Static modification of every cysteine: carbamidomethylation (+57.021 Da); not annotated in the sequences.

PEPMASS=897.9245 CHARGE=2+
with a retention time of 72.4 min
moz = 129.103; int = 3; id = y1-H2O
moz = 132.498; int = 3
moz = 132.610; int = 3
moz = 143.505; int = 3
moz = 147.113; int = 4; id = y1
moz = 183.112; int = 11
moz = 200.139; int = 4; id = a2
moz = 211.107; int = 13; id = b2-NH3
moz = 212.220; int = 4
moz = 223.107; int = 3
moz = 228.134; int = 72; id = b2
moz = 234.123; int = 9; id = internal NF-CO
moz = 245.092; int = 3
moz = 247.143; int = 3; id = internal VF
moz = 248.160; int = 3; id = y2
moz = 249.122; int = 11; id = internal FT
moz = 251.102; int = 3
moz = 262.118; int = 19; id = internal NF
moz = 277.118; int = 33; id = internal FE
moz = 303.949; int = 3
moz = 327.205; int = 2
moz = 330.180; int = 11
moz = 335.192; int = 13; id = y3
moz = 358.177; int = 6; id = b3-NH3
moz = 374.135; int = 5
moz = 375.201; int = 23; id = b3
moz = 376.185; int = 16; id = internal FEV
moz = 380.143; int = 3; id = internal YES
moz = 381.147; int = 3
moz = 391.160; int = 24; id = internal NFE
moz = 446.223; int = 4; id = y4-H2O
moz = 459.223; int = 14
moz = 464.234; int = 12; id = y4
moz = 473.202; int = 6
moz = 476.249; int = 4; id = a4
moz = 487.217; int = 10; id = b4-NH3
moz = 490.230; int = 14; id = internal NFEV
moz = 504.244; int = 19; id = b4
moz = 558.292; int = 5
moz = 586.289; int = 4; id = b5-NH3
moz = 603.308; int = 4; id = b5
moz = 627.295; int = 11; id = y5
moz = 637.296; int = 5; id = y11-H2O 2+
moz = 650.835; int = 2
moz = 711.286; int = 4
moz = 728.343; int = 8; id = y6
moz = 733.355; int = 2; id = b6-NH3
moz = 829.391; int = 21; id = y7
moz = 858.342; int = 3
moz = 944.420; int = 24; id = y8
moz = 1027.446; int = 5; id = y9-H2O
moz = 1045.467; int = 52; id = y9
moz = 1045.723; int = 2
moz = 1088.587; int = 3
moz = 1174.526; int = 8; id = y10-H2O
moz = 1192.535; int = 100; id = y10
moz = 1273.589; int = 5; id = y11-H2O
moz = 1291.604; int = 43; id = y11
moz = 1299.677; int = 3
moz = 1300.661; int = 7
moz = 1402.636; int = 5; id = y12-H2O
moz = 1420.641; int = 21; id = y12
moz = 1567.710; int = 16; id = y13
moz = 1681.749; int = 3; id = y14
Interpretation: INFEVFTDTTYESTK (99%)
Modifications: none | Formula: C81H119N17O29 | Theoretical neutral mass: 1793.8360 Da | From protein: Myosin-binding protein C, fast-type (Mybpc2, Q5XKE0) | Protein positions: 683-697 | Species: Mus musculus | Order not shown by the fragments: none

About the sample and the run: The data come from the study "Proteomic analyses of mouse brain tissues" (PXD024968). Organism: Mus musculus. The protease used was trypsin. Instrument: Q Exactive HF (fragmentation by HCD).